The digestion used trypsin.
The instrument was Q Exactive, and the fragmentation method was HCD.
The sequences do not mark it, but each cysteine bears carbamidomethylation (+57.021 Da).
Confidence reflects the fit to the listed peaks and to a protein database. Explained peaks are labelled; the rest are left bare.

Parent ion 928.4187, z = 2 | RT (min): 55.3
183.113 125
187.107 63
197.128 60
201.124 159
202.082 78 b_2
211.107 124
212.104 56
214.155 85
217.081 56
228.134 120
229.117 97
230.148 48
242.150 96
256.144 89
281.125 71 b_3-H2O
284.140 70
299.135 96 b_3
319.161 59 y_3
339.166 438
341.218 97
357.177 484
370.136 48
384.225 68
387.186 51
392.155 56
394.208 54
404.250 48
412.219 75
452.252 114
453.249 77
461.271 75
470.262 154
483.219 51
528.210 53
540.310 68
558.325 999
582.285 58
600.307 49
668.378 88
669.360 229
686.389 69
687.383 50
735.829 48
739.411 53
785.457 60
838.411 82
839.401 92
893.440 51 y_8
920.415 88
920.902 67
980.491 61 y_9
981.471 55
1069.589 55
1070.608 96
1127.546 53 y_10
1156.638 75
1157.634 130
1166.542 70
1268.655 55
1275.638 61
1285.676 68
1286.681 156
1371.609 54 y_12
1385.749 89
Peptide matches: {"SNPWEDFSGQFNKGDK": "90%"}
Chemical formula: C82H114N22O28 | Mass error: +3.0 ppm | Share of listed intensity explained: 8% | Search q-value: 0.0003